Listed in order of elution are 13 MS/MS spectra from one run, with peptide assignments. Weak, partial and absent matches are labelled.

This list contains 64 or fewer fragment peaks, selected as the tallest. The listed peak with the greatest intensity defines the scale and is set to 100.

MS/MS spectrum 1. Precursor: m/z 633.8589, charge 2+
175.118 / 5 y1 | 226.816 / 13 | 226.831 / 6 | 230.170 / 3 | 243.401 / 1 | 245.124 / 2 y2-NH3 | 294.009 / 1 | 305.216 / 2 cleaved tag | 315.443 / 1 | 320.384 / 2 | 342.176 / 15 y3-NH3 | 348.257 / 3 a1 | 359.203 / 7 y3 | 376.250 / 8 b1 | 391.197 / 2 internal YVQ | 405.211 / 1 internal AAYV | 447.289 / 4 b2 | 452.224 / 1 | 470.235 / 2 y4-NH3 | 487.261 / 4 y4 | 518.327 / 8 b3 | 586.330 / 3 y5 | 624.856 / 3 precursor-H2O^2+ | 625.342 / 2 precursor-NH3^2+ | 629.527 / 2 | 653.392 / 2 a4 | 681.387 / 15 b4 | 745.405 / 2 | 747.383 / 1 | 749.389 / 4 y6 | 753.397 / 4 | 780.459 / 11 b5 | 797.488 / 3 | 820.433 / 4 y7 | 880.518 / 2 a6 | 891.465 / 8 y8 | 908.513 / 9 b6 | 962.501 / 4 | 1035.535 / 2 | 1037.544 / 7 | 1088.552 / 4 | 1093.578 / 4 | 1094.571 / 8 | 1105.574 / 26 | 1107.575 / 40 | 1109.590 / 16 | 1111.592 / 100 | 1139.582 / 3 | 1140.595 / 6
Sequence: [TMTpro]-AAAYVQPSR, 0.99

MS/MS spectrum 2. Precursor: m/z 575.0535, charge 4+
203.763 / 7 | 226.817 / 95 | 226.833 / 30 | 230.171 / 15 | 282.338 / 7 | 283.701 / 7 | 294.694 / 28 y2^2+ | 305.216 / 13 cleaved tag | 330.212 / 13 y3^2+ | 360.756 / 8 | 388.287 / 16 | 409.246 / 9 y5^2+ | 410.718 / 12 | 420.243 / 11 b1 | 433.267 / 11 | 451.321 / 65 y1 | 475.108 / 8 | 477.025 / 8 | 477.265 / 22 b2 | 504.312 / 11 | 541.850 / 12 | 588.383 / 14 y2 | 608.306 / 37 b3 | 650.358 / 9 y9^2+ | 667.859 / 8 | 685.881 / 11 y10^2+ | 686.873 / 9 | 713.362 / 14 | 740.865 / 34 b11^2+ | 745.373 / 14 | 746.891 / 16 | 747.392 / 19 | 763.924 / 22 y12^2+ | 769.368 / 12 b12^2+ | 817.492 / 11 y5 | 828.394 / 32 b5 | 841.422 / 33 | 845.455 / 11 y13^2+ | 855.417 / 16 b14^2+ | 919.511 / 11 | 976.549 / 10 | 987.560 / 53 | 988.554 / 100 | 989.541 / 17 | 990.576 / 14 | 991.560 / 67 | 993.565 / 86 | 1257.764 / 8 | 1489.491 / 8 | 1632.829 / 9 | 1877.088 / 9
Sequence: [TMTpro]-DGMYGVANRPN[Deamidated]GTAHK[TMTpro], 0.75 or [TMTpro]-DGMYGVAN[Deamidated]RPNGTAHK[TMTpro], 0.25

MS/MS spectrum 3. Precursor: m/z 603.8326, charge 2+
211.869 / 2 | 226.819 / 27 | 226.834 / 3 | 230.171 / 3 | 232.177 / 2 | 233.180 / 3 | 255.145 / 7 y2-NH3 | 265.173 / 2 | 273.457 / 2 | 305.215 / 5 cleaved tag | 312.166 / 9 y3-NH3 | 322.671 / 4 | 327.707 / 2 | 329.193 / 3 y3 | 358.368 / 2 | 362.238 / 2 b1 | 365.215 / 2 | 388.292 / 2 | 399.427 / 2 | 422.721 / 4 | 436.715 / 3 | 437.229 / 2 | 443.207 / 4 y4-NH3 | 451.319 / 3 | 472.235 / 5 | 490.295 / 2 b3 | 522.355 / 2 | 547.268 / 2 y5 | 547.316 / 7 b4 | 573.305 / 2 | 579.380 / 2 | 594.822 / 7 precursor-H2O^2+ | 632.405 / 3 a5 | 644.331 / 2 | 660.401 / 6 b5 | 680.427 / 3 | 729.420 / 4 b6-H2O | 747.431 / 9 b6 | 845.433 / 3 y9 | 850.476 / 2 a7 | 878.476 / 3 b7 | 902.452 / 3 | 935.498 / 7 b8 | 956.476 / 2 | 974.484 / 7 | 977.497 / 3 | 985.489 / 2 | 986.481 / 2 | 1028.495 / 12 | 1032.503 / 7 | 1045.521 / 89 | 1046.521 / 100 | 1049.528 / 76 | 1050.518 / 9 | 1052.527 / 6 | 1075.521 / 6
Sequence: [TMTpro]-GGAGISMGPR, 0.99

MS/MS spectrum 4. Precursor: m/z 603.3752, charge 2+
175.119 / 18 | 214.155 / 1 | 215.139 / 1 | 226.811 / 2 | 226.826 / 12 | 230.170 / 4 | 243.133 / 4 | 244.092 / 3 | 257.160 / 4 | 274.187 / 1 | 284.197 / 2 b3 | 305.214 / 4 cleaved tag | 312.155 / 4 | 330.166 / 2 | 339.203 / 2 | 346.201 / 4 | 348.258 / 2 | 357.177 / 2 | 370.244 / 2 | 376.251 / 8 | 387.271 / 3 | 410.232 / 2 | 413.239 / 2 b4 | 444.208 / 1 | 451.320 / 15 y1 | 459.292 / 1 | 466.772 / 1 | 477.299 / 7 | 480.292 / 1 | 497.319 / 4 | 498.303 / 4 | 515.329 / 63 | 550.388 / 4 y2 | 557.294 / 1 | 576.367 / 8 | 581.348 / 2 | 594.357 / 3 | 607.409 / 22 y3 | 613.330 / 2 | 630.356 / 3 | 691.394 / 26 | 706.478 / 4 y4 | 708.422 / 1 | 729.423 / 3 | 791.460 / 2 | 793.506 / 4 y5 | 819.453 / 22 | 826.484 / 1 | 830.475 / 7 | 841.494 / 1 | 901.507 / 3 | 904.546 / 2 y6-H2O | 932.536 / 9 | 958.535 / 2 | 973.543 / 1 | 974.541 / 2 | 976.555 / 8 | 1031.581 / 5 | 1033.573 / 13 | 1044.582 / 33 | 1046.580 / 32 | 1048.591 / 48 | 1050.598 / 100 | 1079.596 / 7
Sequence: AVLESVGVK[TMTpro], 0.90

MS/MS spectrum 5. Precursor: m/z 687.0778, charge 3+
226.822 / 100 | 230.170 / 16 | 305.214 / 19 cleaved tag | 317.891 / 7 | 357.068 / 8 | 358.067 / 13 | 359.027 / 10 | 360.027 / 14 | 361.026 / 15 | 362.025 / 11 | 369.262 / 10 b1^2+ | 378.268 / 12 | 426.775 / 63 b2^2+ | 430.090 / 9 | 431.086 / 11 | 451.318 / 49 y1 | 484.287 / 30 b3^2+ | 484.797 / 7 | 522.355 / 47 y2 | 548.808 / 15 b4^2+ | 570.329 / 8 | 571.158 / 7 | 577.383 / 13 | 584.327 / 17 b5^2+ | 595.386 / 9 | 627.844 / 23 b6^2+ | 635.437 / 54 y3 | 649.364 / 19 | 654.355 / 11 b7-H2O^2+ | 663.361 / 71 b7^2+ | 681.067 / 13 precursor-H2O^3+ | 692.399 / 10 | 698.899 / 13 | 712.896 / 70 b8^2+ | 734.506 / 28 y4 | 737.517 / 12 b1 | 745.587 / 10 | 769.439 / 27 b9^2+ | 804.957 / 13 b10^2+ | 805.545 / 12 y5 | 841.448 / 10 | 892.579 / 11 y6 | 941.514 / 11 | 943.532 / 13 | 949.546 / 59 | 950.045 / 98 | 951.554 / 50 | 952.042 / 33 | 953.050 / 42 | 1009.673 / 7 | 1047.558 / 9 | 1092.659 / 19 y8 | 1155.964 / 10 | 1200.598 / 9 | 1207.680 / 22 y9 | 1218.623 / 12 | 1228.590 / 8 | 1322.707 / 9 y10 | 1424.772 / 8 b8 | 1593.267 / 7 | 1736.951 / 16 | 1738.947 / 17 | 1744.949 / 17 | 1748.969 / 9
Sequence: [TMTpro]-K[TMTpro]N[Deamidated]DEASAVLAK[TMTpro], 0.99

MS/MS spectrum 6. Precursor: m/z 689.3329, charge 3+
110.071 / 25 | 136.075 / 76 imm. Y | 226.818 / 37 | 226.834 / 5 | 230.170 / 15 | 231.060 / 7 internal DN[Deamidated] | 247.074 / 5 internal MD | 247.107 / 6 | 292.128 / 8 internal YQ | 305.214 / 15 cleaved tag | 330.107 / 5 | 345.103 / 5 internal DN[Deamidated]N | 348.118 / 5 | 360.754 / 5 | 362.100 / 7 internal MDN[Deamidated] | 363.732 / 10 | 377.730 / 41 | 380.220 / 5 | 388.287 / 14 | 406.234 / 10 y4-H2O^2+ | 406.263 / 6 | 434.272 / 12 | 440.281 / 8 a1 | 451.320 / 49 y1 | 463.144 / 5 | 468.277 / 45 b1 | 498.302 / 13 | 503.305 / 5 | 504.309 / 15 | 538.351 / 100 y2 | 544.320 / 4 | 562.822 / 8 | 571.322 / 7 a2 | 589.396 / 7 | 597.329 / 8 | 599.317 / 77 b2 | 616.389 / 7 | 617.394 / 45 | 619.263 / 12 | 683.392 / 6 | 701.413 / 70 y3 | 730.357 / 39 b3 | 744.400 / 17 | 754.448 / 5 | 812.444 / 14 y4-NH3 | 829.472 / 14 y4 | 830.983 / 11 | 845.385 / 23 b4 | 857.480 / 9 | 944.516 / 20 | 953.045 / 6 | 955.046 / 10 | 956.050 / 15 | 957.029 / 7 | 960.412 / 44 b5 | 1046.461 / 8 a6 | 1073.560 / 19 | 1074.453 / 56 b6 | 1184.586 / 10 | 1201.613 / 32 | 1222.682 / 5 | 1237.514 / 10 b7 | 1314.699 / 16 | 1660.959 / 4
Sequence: [TMTpro]-YMMDN[Deamidated]NYQYSK[TMTpro], 0.98

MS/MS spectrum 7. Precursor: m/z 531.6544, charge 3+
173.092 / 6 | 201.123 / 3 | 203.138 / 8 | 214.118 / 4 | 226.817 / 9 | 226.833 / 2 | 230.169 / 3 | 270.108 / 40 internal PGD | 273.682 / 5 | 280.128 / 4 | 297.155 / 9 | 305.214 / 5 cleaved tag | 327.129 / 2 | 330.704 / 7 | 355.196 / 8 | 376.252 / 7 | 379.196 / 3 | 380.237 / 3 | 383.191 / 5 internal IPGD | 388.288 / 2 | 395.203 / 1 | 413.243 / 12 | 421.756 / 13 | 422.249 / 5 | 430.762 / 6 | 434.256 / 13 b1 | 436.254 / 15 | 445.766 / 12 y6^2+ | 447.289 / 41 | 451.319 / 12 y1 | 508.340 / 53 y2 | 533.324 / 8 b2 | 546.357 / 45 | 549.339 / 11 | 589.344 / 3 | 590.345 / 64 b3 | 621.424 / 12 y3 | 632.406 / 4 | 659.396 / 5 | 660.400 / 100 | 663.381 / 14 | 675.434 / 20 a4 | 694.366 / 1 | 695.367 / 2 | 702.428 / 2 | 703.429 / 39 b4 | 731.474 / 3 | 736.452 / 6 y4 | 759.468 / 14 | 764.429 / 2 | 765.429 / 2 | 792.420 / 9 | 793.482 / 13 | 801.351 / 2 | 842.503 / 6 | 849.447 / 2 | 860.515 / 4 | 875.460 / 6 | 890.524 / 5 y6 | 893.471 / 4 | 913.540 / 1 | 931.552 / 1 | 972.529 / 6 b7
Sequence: [TMTpro]-EVGIPGDLGK[TMTpro], 0.65 or [TMTpro]-DIGIPGDLGK[TMTpro], 0.35

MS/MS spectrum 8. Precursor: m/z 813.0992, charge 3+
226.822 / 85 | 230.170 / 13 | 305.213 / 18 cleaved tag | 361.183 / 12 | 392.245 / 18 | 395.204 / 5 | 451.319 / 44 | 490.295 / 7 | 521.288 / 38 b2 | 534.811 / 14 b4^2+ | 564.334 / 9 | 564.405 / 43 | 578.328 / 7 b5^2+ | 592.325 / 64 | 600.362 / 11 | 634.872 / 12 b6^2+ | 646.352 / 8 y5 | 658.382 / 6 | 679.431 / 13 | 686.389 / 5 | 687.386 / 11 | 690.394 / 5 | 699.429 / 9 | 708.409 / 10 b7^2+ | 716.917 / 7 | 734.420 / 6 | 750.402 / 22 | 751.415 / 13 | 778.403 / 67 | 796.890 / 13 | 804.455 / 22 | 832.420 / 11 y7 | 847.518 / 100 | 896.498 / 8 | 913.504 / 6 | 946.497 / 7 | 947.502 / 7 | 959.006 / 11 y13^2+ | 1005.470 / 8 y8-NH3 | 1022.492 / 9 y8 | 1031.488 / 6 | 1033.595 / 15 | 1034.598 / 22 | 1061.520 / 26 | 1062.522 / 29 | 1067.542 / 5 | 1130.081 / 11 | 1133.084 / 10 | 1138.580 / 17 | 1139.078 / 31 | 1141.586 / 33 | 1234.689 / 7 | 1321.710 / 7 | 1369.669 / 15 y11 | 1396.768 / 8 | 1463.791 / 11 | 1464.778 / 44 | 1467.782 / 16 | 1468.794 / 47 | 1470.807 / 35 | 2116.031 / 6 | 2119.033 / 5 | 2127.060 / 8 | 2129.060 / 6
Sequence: [TMTpro]-TDK[TMTpro]DSLFW[Trp->Kynurenin]GEQTIER, 0.40 or another sequence or form, 0.60

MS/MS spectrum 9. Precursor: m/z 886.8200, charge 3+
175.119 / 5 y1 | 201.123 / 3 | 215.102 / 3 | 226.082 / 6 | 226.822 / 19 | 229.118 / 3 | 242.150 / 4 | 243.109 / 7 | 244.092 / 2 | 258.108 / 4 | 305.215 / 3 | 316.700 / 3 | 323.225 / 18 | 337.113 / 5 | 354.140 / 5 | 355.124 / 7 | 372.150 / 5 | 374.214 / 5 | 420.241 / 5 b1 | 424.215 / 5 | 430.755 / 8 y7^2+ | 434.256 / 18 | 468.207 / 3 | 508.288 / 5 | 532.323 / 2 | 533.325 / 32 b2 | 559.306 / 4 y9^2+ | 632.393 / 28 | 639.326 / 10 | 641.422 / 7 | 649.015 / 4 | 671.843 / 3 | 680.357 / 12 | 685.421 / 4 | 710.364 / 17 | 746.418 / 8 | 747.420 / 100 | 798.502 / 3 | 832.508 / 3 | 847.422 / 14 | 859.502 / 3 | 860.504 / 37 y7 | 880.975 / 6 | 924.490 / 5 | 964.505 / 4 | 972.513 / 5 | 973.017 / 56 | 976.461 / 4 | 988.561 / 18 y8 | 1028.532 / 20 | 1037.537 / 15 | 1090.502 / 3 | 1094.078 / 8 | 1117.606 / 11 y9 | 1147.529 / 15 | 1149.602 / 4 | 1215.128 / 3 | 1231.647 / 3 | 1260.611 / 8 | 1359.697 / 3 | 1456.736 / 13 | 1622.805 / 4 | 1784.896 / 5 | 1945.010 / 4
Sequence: [TMTpro]-DLAK[TMTpro]ETGTDEQAMRLTLR at M+2, 0.50 or another sequence or form, 0.50

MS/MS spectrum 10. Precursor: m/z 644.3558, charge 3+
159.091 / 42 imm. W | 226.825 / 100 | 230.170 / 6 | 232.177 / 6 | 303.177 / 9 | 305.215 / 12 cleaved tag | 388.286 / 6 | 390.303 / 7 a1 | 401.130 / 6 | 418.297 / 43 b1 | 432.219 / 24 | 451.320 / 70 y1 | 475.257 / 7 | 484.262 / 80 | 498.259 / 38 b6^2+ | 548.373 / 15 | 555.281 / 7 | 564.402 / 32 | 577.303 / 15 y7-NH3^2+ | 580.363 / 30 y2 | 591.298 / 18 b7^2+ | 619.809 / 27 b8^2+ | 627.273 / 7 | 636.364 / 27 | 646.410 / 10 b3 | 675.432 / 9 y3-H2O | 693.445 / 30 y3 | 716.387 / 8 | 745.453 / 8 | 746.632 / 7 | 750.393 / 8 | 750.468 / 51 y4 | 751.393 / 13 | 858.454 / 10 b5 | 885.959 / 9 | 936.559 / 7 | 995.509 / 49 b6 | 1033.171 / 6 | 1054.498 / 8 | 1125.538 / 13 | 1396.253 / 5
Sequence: [TMTpro]-ILDDD[Dehydrated]HWGLEK[TMTpro], 0.45 or [TMTpro]-ILDD[Dehydrated]DHWGLEK[TMTpro], 0.45

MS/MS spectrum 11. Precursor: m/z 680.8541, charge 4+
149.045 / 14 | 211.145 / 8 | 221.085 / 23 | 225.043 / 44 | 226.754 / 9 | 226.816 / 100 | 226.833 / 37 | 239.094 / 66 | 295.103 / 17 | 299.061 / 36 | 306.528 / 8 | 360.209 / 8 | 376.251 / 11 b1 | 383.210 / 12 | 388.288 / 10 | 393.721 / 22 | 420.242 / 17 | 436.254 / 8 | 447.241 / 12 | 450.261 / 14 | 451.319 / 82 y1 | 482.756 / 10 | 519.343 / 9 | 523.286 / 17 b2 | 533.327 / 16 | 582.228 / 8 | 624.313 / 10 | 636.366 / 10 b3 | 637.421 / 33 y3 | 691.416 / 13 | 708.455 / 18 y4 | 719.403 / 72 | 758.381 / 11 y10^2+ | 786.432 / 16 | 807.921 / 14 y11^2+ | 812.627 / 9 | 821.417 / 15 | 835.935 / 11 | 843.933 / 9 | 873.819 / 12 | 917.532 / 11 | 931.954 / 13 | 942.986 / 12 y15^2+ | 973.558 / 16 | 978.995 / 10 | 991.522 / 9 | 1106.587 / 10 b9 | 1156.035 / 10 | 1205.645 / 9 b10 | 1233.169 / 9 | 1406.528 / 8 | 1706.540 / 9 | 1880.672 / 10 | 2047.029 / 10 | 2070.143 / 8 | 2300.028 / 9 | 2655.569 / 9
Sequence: [TMTpro]-AM[Oxidation]IEAGAAAVHFEDQLASVK[TMTpro] + a potassium ion in place of a proton (+37.956 Da) (site open), 0.40 or another sequence or form, 0.60

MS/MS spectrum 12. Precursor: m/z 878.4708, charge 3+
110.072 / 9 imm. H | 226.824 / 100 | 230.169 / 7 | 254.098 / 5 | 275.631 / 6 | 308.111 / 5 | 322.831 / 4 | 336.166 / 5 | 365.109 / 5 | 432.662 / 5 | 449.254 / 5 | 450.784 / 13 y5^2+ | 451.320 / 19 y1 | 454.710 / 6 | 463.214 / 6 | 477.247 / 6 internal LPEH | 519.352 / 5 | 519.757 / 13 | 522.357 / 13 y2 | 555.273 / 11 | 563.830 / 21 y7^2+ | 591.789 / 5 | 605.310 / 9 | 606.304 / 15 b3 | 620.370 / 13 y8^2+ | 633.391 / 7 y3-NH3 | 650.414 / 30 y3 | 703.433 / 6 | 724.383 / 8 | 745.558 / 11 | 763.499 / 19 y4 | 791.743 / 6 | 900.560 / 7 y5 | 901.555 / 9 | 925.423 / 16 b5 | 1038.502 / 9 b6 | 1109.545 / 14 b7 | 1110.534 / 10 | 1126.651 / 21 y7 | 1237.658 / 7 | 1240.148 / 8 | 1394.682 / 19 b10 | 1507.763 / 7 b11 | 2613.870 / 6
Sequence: [TMTpro]-EGDTW[Dioxidation]LAVADLPEHLQAK[TMTpro], 0.90

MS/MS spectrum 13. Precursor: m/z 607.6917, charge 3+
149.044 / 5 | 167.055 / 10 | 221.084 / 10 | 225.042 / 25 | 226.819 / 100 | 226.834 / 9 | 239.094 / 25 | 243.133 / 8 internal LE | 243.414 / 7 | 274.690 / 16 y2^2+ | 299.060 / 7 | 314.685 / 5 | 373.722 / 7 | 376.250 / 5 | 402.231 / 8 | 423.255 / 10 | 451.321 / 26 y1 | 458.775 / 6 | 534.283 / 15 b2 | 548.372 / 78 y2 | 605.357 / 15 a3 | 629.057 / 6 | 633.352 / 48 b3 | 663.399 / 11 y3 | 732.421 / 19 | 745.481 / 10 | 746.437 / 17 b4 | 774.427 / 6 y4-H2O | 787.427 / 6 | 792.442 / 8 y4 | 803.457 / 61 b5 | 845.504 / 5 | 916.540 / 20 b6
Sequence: [TMTpro]-NN[Deamidated]VIGLLEDPK[TMTpro], 0.50 or [TMTpro]-N[Deamidated]NVIGLLEDPK[TMTpro], 0.45

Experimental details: The proteins were cleaved with trypsin. The experiment used Orbitrap Fusion Lumos as its mass spectrometer.